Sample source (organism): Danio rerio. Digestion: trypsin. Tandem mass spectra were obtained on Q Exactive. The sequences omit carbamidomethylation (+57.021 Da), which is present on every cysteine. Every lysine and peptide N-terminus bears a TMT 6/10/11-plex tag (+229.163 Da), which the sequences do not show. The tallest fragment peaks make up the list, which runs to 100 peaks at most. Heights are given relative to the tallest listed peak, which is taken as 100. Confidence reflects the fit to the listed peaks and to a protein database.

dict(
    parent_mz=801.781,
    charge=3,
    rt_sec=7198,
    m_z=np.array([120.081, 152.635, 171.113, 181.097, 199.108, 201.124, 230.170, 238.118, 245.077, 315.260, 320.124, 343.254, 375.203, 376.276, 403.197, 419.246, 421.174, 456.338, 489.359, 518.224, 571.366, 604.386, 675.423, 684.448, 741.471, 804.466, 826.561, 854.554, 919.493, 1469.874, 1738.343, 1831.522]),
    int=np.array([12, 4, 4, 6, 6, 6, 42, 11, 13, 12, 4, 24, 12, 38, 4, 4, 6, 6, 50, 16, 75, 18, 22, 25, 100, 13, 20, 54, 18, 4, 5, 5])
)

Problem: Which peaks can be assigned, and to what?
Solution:
376.28  y1
489.36  y2
604.39  y3
675.42  y4
804.47  y5
919.49  y6
343.25  b1
456.34  b2
571.37  b3
684.45  b4
741.47  b5
854.55  b6
315.26  a1
826.56  a6
171.11  int IG
181.10  int PT-H2O
199.11  int PT
245.08  int DE
320.12  int GFD
403.20  int PTGF
421.17  int TGFD
518.22  int PTGFD
120.08  F immonium
230.17  tag ion

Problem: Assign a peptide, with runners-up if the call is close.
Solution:
#1 ILDIGLPTGFDIDEADLK [high]

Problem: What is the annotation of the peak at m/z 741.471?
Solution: m/z: 741.471 | Ion: b5 | Description: the first 5 residues (ILDIG), charge 1+

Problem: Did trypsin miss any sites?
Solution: No missed cleavages.